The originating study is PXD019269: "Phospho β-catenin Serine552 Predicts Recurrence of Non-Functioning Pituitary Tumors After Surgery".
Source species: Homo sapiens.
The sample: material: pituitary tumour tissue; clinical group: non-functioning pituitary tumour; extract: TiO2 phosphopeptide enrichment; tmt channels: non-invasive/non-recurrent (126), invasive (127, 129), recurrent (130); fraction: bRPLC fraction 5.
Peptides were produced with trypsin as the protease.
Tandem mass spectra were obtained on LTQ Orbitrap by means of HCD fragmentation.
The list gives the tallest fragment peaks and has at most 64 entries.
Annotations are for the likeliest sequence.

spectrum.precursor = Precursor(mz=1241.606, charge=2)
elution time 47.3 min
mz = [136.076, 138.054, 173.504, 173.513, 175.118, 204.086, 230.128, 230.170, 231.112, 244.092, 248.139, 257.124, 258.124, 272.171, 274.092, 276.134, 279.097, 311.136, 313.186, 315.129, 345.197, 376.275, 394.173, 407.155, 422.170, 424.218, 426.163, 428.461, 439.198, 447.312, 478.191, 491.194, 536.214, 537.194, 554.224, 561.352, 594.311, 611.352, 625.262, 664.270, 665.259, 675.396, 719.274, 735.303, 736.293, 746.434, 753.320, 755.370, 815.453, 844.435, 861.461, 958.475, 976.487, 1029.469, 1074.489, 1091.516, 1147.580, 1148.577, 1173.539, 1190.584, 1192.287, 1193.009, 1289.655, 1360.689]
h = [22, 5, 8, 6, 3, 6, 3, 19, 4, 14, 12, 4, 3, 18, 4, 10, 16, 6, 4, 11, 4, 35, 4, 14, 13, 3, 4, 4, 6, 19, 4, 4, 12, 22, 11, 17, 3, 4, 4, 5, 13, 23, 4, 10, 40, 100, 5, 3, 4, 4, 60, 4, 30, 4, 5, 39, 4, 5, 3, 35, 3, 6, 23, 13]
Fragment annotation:
746.434: y(5)
861.461: y(6)
736.293: b(6)-NH3
1091.516: y(8)
1190.584: y(9)
376.275: y(1)
976.487: y(7)
1289.655: y(10)
675.396: y(4)
136.076: imm. Y
537.194: b(4)-NH3
447.312: y(2)
230.170: intact tag
561.352: y(3)
279.097: int(YD)
407.155: int(YDQ)
244.092: int(DQ)
665.259: b(5)-NH3
1360.689: y(11)
422.170: b(3)-NH3
536.214: b(4)-H2O
248.139: a(2)
315.129: int(DQA)
554.224: b(4)
276.134: b(2)
735.303: b(6)-H2O
311.136: int(FY)
439.198: b(3)
1074.489: y(8)-NH3
664.270: b(5)-H2O
753.320: b(6)
958.475: y(7)-H2O
478.191: int(YDQA)
844.435: y(6)-NH3
313.186: int(QAL)
257.124: int(QQ)
426.163: int(FYD)
258.124: b(2)-H2O
Rank 1: QFYDQALQQAVVDDDANNAK[TMT6plex]
Probability: 0.99
Could also be: none close
PTMs: a TMT 6/10/11-plex tag on K20
Chemical formula: C104[13C]4H165N28[15N]O38
Calculated mass: 2481.1975 Da
Bond coverage: 15 of 19
Species: Homo sapiens
Residues whose order the peaks leave open: Q1-F2, Q5-A6, L7-Q9